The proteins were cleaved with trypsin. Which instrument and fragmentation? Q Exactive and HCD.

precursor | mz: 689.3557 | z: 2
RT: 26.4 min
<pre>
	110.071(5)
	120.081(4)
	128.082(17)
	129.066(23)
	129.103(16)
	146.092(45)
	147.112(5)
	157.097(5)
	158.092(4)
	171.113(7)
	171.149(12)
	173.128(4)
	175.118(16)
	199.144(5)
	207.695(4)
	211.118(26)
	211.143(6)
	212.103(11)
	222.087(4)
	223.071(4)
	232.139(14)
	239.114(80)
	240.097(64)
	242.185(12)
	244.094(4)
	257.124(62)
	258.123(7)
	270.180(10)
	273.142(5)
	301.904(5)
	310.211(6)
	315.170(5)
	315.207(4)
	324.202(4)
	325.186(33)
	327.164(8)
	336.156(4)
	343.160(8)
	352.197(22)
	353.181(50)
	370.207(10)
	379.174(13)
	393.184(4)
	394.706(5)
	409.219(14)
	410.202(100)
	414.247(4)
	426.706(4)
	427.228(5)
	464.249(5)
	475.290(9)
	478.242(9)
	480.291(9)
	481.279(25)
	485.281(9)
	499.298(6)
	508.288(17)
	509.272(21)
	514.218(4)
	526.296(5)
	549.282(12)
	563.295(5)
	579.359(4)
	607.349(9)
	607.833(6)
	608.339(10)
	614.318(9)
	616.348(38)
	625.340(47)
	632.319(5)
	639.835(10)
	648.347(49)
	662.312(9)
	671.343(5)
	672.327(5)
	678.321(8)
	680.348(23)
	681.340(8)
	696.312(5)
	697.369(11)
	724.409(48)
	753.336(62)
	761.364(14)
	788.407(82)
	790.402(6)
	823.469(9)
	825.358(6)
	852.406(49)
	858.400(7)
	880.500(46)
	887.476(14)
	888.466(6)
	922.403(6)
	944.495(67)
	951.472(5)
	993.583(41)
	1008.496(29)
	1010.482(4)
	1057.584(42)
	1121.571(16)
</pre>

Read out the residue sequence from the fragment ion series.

With a charge of 2+, the precursor at m/z 689.3557 amounts to 1376.697 Da as a neutral molecule.

y series, read from the C-terminus, beginning at water plus a proton (19.018):
y1 175.118: +156.100 = R
y2 232.139: +57.021 = G
y3 379.174: +147.035 = M(+15.99)
y4 478.242: +99.068 = V
y5 549.282: +71.040 = A
y6 696.312: +147.030 = M(+15.99)
y7 753.336: +57.024 = G
y8 852.406: +99.070 = V
y9 951.472: +99.066 = V
y10 1008.496: +57.024 = G
y11 1121.571: +113.075 = L/I
The last y ion falls 256.13 short of MH+, which corresponds to tentatively Q + Q

b series, read from the N-terminus, starting from a proton (1.007):
b2 257.124: +256.117 = tentatively Q + Q
b3 370.207: +113.083 = L/I
b4 427.228: +57.021 = G
b5 526.296: +99.068 = V

Sequence with mass gaps: (256.117 Da)LGVVGM[Oxidation]AVM[Oxidation]GR. Each L may be isoleucine.

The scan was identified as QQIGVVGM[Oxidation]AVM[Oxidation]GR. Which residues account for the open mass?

QQ accounts for the 256.117 gap (calc. 256.117).
Whole peptide: calculated 1376.690 Da, measured 1376.697.

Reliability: very strong
Peaks accounted for: 129.103 -> internal-GV-28, 157.097 -> internal-GV, 158.092 -> y1-17, 171.113 -> internal-IG, 171.149 -> internal-VV-28, 175.118 -> y1, 199.144 -> internal-VV, 232.139 -> y2, 239.114 -> b2-18, 240.097 -> b2-17, 257.124 -> b2, 270.180 -> internal-IGV, 352.197 -> b3-18, 353.181 -> b3-17, 370.207 -> b3, 379.174 -> y3, 394.706 -> y8-64^2, 409.219 -> b4-18, 410.202 -> b4-17, 414.247 -> y4-64, 426.706 -> y8^2, 427.228 -> b4, 478.242 -> y4, 485.281 -> y5-64, 508.288 -> b5-18, 509.272 -> b5-17, 526.296 -> b5, 549.282 -> y5, 607.349 -> b6-18, 608.339 -> b6-17, 632.319 -> y6-64, 680.348 -> parent-18^2, 696.312 -> y6, 753.336 -> y7, 788.407 -> y8-64, 852.406 -> y8, 887.476 -> y9-64, 944.495 -> y10-64, 951.472 -> y9, 1008.496 -> y10, 1057.584 -> y11-64, 1121.571 -> y11